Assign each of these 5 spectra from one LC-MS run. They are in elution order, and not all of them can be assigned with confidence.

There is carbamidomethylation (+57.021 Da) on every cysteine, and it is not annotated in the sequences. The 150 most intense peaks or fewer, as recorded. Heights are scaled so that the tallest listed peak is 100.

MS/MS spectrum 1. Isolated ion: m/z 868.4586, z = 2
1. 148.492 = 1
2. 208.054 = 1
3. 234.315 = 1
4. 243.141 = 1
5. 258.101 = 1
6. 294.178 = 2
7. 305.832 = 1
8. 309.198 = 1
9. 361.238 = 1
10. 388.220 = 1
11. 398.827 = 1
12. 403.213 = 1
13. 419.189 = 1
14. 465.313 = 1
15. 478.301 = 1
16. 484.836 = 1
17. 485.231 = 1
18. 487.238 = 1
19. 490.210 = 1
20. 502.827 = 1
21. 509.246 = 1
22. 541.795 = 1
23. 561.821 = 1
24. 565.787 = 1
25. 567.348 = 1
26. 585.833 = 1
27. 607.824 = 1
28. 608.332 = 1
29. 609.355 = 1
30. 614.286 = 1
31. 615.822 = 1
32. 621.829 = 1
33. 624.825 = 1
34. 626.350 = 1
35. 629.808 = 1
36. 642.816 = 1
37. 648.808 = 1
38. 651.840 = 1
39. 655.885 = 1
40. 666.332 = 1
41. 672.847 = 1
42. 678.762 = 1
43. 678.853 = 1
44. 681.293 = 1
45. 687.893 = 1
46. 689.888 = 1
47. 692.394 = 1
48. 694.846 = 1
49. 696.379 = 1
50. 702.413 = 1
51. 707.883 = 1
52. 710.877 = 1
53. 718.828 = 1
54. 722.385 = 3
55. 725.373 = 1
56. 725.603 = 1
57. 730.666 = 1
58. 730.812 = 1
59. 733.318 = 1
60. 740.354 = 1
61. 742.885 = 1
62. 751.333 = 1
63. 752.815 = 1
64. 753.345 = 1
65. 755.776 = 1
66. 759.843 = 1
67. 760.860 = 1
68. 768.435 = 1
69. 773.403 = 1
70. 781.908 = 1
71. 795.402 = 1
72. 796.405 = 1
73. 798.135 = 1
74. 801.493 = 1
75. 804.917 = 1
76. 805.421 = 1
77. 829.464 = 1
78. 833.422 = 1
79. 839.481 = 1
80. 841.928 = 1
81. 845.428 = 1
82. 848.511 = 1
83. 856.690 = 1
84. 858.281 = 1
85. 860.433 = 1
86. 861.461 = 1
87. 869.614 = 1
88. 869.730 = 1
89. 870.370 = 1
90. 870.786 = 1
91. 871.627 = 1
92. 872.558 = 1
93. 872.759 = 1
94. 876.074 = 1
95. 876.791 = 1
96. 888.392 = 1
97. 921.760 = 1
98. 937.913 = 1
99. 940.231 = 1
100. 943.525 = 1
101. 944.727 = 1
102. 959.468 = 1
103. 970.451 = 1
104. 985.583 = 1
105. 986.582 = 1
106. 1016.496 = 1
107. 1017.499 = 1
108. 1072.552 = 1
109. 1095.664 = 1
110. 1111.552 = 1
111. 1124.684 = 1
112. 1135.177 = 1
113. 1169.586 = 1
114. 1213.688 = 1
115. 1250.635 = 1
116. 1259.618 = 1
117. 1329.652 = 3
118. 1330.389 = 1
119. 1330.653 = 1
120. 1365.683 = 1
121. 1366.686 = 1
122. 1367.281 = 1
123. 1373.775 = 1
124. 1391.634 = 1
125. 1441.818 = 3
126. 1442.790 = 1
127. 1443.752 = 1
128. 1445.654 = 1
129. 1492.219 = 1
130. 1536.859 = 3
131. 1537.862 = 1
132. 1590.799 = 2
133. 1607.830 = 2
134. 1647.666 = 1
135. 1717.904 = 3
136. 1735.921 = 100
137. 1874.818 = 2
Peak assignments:
  294.18 y2+
  478.30 y4+
  848.51 y7+
  985.58 y8+
  561.82 y9++
  626.35 y10++
  768.44 y13++
  485.23 b5+
  614.29 b6+
  751.33 b7+
  888.39 b8+
  1016.50 b9+
  629.81 b11++
  1329.65 b12+
  795.40 b14++
  702.41 y6-H2O+
  733.32 b7-H2O+
  870.37 b8-H2O+
  1111.55 b10-H2O+
  1735.92 p+
  1017.50 b9+ isotope
  1330.65 b12+ isotope
Best candidate: AEGINEHHKIEAIFK, probability 0.90
Molecular formula: C78H122N22O23
Monoisotopic mass: 1734.9053 Da
Precursor mass error: -1.5 ppm
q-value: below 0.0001
Stretches of unproven order: A1-E2, G3-N5, I10-E11

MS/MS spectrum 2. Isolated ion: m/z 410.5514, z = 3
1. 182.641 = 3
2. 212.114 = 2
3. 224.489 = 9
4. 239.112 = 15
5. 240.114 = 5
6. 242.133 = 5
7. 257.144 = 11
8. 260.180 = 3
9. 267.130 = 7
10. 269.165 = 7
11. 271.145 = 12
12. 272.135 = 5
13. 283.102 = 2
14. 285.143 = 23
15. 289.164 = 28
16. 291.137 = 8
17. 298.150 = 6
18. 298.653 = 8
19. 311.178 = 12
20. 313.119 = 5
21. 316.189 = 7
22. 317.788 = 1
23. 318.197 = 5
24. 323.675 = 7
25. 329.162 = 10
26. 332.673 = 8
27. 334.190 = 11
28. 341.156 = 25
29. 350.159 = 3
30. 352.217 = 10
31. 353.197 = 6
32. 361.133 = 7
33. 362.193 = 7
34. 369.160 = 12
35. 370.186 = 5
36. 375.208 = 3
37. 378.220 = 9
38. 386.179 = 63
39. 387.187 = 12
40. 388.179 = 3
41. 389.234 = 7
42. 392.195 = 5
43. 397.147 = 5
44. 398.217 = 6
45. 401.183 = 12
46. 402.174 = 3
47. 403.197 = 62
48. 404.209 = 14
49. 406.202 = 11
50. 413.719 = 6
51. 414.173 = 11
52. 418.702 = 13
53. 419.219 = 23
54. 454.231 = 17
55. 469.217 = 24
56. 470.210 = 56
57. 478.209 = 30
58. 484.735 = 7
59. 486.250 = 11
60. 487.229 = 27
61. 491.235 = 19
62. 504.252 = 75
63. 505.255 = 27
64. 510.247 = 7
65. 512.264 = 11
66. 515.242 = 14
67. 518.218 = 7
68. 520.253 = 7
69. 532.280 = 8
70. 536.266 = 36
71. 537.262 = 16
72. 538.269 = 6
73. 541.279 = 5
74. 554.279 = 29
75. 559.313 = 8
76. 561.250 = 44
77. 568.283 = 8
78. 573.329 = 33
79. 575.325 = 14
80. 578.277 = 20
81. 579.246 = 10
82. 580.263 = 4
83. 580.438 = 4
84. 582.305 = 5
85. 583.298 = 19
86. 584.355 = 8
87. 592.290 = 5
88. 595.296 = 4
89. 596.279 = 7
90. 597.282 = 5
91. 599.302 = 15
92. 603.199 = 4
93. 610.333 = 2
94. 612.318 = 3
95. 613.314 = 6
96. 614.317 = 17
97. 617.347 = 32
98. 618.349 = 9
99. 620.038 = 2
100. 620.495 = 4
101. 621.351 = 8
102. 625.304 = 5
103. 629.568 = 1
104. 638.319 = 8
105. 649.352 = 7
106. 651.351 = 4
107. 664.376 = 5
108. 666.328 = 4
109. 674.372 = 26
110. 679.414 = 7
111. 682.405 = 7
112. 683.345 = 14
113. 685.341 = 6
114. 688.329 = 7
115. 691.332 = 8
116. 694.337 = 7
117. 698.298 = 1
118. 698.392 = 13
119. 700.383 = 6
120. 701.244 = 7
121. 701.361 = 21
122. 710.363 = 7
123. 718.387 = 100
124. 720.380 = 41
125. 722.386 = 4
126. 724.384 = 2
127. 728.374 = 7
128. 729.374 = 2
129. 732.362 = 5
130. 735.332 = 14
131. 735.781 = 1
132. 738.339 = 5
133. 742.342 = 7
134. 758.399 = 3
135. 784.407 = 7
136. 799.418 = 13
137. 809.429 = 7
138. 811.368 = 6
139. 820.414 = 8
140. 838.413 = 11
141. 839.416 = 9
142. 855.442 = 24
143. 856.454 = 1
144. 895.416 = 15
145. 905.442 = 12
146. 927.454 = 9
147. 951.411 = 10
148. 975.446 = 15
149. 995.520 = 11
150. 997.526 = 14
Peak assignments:
  289.16 y3+
  403.20 y4+
  504.25 y5+
  617.35 y6+
  718.39 y7+
  855.44 y8+
  375.21 b3+
  512.26 b4+
  613.31 b5+
  272.14 y3-NH3+
  386.18 y4-NH3+
  486.25 y5-H2O+
  487.23 y5-NH3+
  700.38 y7-H2O+
  701.36 y7-NH3+
  838.41 y8-NH3+
  419.22 y8-H2O++
  595.30 b5-H2O+
  596.28 b5-NH3+
  298.15 b5-H2O++
  809.43 b7-H2O+
  491.24 b9-NH3++
  316.19 int TIT
  398.22 int LFH
  505.26 y5+ isotope
  597.28 b5-NH3+ isotope
  618.35 y6+ isotope
  839.42 y8-NH3+ isotope
Best candidate: NLFHTITNGGR, probability 0.99
Molecular formula: C53H84N18O16
Monoisotopic mass: 1228.6313 Da
Precursor mass error: +0.9 ppm
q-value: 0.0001
Stretches of unproven order: N1-F3, G9-R11

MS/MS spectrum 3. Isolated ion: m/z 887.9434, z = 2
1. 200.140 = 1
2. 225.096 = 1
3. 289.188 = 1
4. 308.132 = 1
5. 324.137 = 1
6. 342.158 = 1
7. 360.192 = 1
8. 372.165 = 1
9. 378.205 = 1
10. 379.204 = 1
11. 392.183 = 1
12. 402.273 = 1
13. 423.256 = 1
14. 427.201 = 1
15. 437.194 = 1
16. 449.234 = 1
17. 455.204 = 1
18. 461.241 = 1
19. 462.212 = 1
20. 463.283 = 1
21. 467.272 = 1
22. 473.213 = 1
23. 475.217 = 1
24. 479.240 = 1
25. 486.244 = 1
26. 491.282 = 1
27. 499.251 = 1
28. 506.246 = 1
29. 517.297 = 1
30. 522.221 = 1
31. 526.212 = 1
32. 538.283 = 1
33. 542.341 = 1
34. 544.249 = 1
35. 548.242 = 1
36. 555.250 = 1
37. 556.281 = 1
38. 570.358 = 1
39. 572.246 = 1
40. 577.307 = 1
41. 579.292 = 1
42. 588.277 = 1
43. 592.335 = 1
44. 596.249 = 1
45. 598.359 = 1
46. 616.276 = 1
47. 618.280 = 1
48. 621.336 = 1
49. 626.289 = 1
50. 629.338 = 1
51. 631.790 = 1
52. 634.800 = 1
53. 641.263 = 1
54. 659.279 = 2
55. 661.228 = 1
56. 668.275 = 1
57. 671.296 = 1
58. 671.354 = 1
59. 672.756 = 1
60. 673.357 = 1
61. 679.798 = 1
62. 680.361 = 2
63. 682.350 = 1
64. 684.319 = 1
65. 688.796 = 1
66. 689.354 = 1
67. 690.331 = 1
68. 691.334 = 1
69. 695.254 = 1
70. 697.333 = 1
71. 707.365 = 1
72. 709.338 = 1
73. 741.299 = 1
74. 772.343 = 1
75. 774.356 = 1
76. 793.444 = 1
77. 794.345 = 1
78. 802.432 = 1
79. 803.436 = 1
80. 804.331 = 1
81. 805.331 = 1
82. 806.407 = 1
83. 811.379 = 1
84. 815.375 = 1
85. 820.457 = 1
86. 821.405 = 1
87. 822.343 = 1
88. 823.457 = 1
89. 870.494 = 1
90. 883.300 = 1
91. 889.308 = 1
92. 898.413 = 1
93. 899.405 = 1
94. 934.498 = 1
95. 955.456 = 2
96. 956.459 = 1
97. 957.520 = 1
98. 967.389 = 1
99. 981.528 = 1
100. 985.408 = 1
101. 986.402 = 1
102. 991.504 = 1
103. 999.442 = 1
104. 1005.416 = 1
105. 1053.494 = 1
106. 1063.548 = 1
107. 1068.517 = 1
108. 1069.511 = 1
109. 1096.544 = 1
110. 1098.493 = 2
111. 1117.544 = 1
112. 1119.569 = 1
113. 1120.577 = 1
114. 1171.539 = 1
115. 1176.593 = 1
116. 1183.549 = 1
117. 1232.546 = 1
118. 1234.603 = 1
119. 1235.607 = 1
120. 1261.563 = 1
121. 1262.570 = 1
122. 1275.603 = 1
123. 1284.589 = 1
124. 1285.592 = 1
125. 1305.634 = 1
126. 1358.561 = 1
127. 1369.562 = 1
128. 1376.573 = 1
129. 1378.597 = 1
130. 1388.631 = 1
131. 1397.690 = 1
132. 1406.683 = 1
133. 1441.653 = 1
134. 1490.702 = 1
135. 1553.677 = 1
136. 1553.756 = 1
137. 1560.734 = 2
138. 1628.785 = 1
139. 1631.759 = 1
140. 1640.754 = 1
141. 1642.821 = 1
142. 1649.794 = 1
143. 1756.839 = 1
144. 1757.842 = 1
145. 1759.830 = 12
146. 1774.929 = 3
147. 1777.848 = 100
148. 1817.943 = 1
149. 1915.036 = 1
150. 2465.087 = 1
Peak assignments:
  423.26 y3+
  538.28 y4+
  682.35 y6+
  811.38 y7+
  898.41 y8+
  1068.52 y10+
  1183.55 y11+
  1284.59 y12+
  1397.69 y13+
  1560.73 y14+
  378.21 b3+
  491.28 b4+
  592.34 b5+
  707.37 b6+
  820.46 b7+
  1628.79 b15+
  577.31 y5-H2O+
  794.35 y7-NH3+
  690.33 y13-H2O++
  360.19 b3-H2O+
  689.35 b6-H2O+
  802.43 b7-H2O+
  803.44 b7-H2O+ isotope
  1285.59 y12+ isotope
Best candidate: ITYLTDIGSESGDLYK, probability 0.60 / another sequence or form, probability 0.40

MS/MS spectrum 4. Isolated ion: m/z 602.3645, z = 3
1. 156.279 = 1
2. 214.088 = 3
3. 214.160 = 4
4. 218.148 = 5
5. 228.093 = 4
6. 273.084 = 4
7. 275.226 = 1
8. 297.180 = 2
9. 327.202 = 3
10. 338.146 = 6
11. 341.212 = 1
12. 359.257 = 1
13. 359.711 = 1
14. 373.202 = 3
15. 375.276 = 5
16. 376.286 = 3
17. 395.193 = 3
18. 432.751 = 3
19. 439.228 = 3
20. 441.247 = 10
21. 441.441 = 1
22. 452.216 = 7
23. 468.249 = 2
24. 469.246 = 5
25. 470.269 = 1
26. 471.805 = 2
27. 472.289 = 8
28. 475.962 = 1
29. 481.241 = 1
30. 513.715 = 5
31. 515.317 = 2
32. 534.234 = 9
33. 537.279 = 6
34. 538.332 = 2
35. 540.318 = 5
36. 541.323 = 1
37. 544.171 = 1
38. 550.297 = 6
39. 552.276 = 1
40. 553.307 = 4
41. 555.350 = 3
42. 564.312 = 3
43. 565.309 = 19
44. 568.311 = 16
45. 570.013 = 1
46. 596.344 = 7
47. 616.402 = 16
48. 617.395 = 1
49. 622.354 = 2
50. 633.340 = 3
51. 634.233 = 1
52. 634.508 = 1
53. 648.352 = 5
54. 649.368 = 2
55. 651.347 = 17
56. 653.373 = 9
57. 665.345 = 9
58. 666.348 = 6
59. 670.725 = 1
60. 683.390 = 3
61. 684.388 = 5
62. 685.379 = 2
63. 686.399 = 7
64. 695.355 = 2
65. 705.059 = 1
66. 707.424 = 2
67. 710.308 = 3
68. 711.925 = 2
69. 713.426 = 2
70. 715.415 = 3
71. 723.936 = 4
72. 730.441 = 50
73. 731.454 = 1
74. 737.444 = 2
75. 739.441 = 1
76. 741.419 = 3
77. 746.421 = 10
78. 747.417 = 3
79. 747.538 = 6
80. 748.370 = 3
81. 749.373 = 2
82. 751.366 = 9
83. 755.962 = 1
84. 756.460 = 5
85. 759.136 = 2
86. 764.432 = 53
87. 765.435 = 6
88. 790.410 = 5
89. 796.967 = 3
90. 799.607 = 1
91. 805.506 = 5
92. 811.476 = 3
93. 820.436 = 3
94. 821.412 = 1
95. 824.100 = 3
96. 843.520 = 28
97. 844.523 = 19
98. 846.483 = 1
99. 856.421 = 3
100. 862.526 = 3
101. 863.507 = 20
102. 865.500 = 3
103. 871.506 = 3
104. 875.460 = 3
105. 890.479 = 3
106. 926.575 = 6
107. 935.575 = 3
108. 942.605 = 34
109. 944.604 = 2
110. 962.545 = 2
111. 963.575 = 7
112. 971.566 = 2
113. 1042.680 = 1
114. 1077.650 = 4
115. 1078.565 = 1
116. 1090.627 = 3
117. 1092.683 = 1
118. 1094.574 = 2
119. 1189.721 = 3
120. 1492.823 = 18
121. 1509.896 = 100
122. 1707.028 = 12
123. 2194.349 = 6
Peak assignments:
  616.40 y5+
  730.44 y6+
  843.52 y7+
  942.61 y8+
  471.81 y8++
  1509.90 y14+
  564.31 b6+
  651.35 b7+
  764.43 b8+
  863.51 b9+
  713.43 y6-NH3+
  633.34 b7-H2O+
  746.42 b8-H2O+
  846.48 b9-NH3+
  327.20 int VLN
  552.28 int PVPNGS
  568.31 int PNGSLV
  765.44 b8+ isotope
  844.52 y7+ isotope
Best candidate: VPVPNGSLVVLNLEVKK, probability 0.99
Molecular formula: C83H145N21O23
Monoisotopic mass: 1804.0822 Da
Precursor mass error: -5.8 ppm
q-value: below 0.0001
Stretches of unproven order: V1-V3, P4-G6, L13-K17

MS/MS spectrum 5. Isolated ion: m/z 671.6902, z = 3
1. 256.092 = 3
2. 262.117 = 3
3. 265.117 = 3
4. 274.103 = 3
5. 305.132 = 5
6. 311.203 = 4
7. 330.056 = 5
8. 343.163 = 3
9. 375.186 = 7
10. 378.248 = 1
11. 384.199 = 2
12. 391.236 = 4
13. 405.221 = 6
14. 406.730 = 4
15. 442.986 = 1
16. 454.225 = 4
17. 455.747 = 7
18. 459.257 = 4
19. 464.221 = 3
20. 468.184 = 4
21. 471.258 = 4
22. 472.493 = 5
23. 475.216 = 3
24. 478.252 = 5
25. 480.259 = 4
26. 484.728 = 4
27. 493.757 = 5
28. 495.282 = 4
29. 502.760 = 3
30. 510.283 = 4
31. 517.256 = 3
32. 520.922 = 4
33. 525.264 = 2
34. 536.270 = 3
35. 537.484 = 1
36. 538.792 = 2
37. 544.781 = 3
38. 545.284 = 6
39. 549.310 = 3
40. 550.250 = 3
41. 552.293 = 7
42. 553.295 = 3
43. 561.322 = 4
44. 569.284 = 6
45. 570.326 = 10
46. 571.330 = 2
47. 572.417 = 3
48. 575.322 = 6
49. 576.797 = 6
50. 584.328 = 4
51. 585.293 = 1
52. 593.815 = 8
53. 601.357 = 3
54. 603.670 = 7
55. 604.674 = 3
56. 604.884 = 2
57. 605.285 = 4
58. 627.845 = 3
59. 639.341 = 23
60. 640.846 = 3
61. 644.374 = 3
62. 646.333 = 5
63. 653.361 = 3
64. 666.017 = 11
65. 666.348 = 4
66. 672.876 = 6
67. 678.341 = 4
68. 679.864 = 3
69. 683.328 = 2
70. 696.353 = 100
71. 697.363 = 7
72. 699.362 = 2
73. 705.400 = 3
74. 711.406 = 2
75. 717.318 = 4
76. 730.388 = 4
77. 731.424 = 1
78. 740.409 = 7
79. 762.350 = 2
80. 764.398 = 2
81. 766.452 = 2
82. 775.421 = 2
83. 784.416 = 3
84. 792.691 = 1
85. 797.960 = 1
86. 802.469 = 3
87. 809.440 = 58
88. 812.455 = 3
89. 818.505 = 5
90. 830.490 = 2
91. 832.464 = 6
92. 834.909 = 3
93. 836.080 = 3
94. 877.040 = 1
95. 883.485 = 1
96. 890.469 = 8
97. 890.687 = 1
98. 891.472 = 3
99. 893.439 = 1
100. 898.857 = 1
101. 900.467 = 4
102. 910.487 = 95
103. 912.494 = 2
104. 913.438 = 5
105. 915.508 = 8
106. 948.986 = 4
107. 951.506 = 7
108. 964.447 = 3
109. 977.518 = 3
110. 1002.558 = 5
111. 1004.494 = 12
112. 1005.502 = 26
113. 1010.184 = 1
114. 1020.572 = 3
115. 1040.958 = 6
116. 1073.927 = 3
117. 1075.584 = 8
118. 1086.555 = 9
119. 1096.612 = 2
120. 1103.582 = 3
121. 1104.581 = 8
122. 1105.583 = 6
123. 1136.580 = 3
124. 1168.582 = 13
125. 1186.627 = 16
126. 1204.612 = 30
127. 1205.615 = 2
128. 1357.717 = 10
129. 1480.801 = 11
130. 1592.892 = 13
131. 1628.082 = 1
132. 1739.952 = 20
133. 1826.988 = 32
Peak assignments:
  639.34 y5+
  696.35 y6+
  809.44 y7+
  405.22 y7++
  910.49 y8+
  455.75 y8++
  740.41 y13++
  1592.89 y14+
  1739.95 y15+
  1826.99 y16+
  274.10 b3+
  775.42 b7+
  890.47 b8+
  1004.49 b9+
  502.76 b9++
  1103.58 b10+
  552.29 b10++
  1204.61 b11+
  678.34 y6-H2O+
  256.09 b3-H2O+
  493.76 b9-H2O++
  1086.56 b10-NH3+
  1186.63 b11-H2O+
  593.82 b11-H2O++
  1357.72 b13-NH3+
  1075.58 a10+
  666.02 p-NH3+++
  265.12 int YT
  343.16 int LDN
  471.26 int KLDN
  666.35 p-NH3+++ isotope
  891.47 b8+ isotope
  1205.62 b11+ isotope
Best candidate: DASFIKLDNVTLGYTLDK, probability 0.99
Molecular formula: C91H145N21O30
Monoisotopic mass: 2012.0466 Da
Precursor mass error: +1.1 ppm
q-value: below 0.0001
Stretches of unproven order: D1-A2, K6-L7, Y14-K18

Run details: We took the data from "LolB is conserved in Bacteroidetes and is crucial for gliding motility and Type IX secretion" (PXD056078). The biological material was derived from Flavobacterium johnsoniae. Membranes pelleted by ultracentrifugation, inner membrane solubilized with N-lauroylsarcosine; FASP trypsin digestion; nanoElute2 60 min gradient, C18 25 cm column; timsTOF Pro PASEF; PEAKS label-free quantification. Proteins were cut into peptides with trypsin. Instrument: timsTOF Pro.